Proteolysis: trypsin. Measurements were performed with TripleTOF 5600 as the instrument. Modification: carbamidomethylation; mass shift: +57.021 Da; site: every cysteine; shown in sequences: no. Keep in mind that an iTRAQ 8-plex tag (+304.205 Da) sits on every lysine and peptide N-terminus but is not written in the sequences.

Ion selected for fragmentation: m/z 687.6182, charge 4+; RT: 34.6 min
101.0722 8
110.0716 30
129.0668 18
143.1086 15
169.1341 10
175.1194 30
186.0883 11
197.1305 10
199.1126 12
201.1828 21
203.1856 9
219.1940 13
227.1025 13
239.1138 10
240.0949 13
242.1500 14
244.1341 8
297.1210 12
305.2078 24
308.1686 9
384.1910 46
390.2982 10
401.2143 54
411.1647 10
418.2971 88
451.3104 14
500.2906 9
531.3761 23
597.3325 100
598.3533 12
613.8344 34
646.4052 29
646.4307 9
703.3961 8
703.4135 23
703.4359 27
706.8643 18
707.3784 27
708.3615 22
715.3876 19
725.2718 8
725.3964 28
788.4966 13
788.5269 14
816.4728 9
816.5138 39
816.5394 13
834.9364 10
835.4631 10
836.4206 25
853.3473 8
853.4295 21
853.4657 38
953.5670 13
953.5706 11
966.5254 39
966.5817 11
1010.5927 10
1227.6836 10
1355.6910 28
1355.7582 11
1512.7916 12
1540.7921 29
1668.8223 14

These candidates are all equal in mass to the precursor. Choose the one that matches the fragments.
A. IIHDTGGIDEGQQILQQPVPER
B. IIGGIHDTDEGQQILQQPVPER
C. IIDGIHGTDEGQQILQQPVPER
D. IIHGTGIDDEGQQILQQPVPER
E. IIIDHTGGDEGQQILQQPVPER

Option C.

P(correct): 0.99
Peak annotations: y5 (597.3325), b1 (418.2971), y3 (401.2143), y3-NH3 (384.1910), y8 (966.5254), b5 (816.5138), y7 (853.4657), b9 2+ (613.8344), y1 (175.1194), Imm-H (110.0716), b3 (646.4052), b12 (1540.7921), y6 (725.3964), b10 (1355.6910), b4 (703.4359), y6-H2O (707.3784), y7-NH3 (836.4206), b2 (531.3761), y6-NH3 (708.3615), b11 2+ (706.8643), b13 (1668.8223), internal-QI (242.1500), internal-PE (227.1025), a12 (1512.7916), internal-GQ (186.0883), b6 (953.5706), a1 (390.2982), internal-PV-CO (169.1341), b13 2+ (834.9364), internal-PV (197.1305), b7 (1010.5927), internal-HGTD (411.1647), y4 (500.2906), Imm-Q (101.0722)